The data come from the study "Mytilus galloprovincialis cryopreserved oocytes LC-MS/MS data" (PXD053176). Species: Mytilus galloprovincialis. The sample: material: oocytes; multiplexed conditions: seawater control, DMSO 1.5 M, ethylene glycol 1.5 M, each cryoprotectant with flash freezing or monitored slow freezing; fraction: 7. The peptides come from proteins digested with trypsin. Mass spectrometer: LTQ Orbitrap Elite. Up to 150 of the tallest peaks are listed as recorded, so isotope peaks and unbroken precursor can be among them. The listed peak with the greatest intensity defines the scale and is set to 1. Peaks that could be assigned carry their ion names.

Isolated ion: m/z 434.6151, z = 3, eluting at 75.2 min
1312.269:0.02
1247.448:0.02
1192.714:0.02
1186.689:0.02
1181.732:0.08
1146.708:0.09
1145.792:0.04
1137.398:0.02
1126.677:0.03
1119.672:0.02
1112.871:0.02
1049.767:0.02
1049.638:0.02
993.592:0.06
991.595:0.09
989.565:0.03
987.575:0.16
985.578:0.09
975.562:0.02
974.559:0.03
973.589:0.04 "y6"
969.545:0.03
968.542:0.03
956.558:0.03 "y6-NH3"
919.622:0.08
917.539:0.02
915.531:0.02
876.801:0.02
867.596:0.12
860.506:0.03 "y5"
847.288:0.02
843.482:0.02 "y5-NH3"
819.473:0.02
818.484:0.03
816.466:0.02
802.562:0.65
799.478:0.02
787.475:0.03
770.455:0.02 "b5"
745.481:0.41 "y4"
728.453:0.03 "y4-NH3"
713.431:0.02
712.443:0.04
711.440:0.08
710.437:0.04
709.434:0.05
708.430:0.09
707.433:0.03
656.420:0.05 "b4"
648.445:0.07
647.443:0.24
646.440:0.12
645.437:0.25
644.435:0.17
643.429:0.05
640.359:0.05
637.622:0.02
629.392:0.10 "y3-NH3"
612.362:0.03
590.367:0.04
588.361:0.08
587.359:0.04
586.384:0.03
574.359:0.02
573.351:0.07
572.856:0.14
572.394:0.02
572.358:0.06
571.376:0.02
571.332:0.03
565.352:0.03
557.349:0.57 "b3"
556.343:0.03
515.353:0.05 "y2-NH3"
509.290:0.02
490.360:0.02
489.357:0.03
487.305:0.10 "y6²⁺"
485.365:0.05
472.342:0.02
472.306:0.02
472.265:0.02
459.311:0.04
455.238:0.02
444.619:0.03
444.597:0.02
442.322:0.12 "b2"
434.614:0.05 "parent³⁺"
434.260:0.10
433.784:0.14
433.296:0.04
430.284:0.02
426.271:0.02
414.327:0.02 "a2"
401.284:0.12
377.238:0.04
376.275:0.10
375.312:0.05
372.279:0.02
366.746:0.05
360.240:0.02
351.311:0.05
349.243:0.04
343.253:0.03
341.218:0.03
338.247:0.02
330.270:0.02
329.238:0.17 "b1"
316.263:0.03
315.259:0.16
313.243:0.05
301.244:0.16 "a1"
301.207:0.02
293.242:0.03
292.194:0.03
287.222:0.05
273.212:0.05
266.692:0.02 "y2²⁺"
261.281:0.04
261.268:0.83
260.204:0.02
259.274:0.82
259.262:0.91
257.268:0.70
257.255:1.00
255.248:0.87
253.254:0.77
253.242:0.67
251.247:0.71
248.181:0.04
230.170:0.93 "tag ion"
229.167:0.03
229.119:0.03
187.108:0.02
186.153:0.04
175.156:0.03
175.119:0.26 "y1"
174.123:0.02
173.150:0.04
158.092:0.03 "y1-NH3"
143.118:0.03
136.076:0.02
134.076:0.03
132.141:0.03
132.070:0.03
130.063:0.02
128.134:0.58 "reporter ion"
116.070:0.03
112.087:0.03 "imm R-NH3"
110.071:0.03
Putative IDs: {"[+229.1629]-VLDVNK[+229.1629]R": "90%"}
Modified residues: a TMT 6/10/11-plex tag on the N-terminus and a TMT 6/10/11-plex tag on K6; Elemental formula: C52[13C]8H106N14[15N]2O15; Calculated mass: 1300.8233 Da; Precursor mass error: +0.2 ppm; Matched intensity: 22%; Bonds covered: 6 of 6; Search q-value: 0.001; Observed mass: 1300.823 Da